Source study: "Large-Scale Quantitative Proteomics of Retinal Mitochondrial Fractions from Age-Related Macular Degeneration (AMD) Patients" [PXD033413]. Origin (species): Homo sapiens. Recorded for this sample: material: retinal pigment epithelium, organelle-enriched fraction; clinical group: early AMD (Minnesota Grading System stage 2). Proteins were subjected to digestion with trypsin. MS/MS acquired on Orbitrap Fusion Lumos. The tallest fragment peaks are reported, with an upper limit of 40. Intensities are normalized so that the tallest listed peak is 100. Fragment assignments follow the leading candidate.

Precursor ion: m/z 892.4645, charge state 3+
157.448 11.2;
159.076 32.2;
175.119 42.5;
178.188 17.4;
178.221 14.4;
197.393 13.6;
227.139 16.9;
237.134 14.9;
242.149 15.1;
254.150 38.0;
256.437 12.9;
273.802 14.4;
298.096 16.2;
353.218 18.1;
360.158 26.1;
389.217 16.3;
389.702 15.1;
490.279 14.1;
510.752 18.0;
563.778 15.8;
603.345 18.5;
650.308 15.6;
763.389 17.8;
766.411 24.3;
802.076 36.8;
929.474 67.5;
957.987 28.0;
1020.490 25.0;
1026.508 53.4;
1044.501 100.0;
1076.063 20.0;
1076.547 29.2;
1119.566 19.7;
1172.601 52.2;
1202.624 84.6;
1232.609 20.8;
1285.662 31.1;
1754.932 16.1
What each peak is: y8 at 1044.501 | y20^2+ at 1202.624 | y7 at 929.474 | y16^2+ at 1026.508 | y9 at 1172.601 | y1 at 175.119 | b3-18 at 254.150 | b2 at 159.076 | y10 at 1285.662 | y15^2+ at 957.987 | y6 at 766.411 | y17^2+ at 1076.063 | y5 at 603.345 | int. PGVV at 353.218 | y3 at 389.217 | int. HC[+57.0215] at 298.096 | y14 at 1754.932 | int. PGVVHC[+57.0215] at 650.308 | int. LQ at 242.149 | int. VH at 237.134 | int. PGVVH at 490.279
Proposed peptides:
1) SALPGVVHC[+57.0215]LQEVLKDYYTLVDR - 0.99
Theoretical neutral mass: 2674.3789 Da; Error: -2.7 ppm; Explained intensity: 69%; Protein match: Retinol-binding protein 3 (RBP3, P10745); Observed mass: 2674.372 Da; Stretches of unproven order: S1-A2, P4-V6, L10-V13, T19-L20, V21-D22